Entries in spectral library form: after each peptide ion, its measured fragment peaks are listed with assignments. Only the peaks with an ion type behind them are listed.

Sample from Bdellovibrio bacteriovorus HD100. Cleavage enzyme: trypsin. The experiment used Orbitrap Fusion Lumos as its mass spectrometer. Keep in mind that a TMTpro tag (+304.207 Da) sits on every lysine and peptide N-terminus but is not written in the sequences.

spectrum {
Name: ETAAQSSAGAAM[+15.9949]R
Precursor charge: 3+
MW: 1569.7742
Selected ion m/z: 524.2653
m/z,I(rel),ion
200.1027,8,AQ internal
305.2149,3,cleaved tag
329.1922,5,y3-CH4SO
400.2301,5,y4-CH4SO
434.2558,13,b1
457.2506,41,y5-CH4SO
517.2932,16,b2-H2O
521.2481,31,y5
528.2883,25,y6-CH4SO
535.3036,35,b2
578.3474,12,a3
588.3293,10,b3-H2O
592.2866,17,y6
606.3399,100,b3
615.3196,25,y7-CH4SO
649.3828,6,a4
677.3771,53,b4
679.3185,13,y7
702.3507,41,y8-CH4SO
766.3496,19,y8
805.4362,8,b5
830.4116,5,y9-CH4SO
}
Estimated confidence: 99%

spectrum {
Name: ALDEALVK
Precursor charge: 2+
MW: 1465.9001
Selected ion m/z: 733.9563
m/z,I(rel),ion
305.2140,27,cleaved tag
348.2561,16,a1
376.2508,56,b1
451.3190,100,y1
461.3405,5,a2
489.3350,22,b2
550.3872,37,y2
604.3615,57,b3
663.4700,21,y3
725.4497,13,precursor-NH3++
804.4403,49,b5
863.5528,17,y5
889.5336,6,a6
917.5235,45,b6
978.5815,9,y6
1016.5969,22,b7
1091.6655,9,y7
}
Estimated confidence: 99%

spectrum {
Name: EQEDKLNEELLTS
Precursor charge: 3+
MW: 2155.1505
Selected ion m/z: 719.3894
m/z,I(rel),ion
207.0977,20,y2
305.2149,25,cleaved tag
434.2574,12,b1
532.2890,60,y11+++
610.8449,10,b5-H2O++
619.8464,76,b5++
676.3860,45,b6++
733.4132,26,b7++
797.9368,24,b8++
806.3859,10,b4
861.9510,12,y12++
862.4508,100,b9++
918.9980,42,b10++
}
Estimated confidence: 99%

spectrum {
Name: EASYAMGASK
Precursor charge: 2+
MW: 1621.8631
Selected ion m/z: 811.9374
m/z,I(rel),ion
305.2136,23,cleaved tag
434.2572,65,b1
451.3180,39,y1
477.2982,15,a2
505.2958,39,b2
538.3506,55,y2
564.3315,12,a3
592.3255,53,b3
609.3867,28,y3
666.4116,74,y4
727.3951,19,a4
737.3805,12,b4-H2O
755.3896,59,b4
797.4502,49,y5
802.9319,26,precursor-H2O++
826.4259,100,b5
868.4870,43,y6
957.4633,46,b6
1014.4876,27,b7
1031.5479,21,y7
1085.5159,43,b8
1118.5706,40,y8
1189.6127,24,y9
}
Estimated confidence: 99%

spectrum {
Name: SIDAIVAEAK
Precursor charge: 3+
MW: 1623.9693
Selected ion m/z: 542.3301
m/z,I(rel),ion
173.0919,7,AE-CO internal
201.0868,7,AE internal
226.1632,5,y1++
305.2134,4,cleaved tag
392.2455,5,b1
402.7420,6,y5-NH3++
451.3192,49,y1
505.3291,6,b2
522.3564,42,y2
620.3561,46,b3
633.3912,3,y3-H2O
651.3989,26,y3
663.3974,4,a4
691.3932,100,b4
722.4372,24,y4
776.4839,6,a5
804.4771,62,b5
821.5035,4,y5
903.5441,4,b6
}
Estimated confidence: 99%

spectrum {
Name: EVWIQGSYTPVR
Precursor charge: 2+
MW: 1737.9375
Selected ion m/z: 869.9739
m/z,I(rel),ion
305.2137,78,cleaved tag
354.2132,32,y3-NH3
406.2615,100,a1
434.2560,70,b1
533.3246,61,b2
691.4105,20,a3
719.4050,57,b3
779.4047,38,y7
832.4893,36,b4
907.4638,60,y8
1000.5439,80,b6-NH3
1020.5489,37,y9
1104.6064,26,b7
1206.6201,88,y10
1305.6874,52,y11
}
Estimated confidence: 99%